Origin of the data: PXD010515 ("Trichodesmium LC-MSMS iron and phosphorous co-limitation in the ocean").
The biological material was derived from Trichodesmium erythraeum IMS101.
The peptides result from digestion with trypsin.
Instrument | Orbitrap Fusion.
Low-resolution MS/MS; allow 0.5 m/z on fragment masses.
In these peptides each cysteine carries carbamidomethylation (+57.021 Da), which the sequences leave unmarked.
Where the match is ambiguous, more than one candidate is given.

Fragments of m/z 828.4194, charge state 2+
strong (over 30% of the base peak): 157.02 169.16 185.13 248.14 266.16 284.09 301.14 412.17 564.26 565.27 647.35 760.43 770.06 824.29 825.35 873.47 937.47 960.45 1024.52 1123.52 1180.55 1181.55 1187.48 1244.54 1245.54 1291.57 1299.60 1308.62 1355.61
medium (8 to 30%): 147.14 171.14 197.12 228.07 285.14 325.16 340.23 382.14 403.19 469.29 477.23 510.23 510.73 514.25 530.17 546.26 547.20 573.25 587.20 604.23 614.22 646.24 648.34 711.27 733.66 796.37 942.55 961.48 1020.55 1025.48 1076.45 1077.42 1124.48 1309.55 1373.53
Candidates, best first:
#1 SPVQGYSLLM[Oxidation]SGTATK, 99%
Modifications: oxidation on M10; Molecular formula: C71H118N18O25S; Calculated monoisotopic mass: 1654.8236 Da; Error: +0.4 ppm; Backbone bonds with an ion: 12 of 15; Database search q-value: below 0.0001; Protein match: DUF4382 domain-containing protein (Tery_2785, Q110V8); Protein's organism: Trichodesmium erythraeum; Observed mass: 1654.824 Da
Fragment annotation: y1 at 147.14, y2 at 248.14, y5 at 477.23, y6 at 564.26, y7 at 711.27, y8 at 824.29, y9 at 937.47, y10 at 1024.52, y11 at 1187.48, y12 at 1244.54, b2 at 185.13, b3 at 284.09, b4 at 412.17, b5 at 469.29, y4-NH3 at 403.19, y6-H2O at 546.26, y6-NH3 at 547.20, b3-H2O at 266.16, b6-H2O at 614.22, a2 at 157.02, a6 at 604.23, y8 iso1 at 825.35, y10 iso1 at 1025.48, y12 iso1 at 1245.54